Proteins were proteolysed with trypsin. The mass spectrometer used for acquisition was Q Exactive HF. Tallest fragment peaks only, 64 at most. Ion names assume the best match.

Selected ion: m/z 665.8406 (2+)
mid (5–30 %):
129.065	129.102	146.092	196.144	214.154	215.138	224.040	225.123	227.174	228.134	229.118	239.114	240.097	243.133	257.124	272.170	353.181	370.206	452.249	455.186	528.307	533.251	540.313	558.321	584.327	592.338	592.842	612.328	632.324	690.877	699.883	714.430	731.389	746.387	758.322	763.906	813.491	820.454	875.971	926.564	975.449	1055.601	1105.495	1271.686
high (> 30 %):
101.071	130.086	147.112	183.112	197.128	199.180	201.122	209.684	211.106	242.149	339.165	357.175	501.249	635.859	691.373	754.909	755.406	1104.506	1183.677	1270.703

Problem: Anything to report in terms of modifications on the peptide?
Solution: None to report.

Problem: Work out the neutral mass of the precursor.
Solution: By the relation M = (m/z − 1.00728) × 2, M is 1329.667 Da.

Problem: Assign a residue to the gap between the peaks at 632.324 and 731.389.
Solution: The residue matching the gap of 99.065 is valine (V), residue mass 99.068.

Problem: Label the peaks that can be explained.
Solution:
- 201.12: y2-NH3
- 199.18: a2
- 147.11: y1
- 1104.51: y10
- 130.09: y1-NH3
- 632.32: y6
- 129.10: y1-H2O
- 227.17: b2
- 533.25: y5
- 975.45: y9
- 731.39: y7

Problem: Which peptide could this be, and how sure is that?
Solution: ILEDEVVGEEAK
Confidence: secure, 99%

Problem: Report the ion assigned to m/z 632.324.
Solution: m/z 632.324: y6, the last 6 residues (VGEEAK), charge 1+.

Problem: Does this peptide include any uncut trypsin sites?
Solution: The peptide contains none.

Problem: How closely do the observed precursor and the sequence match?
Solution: The m/z should be 665.8405 in theory, so the error is +0.2 ppm.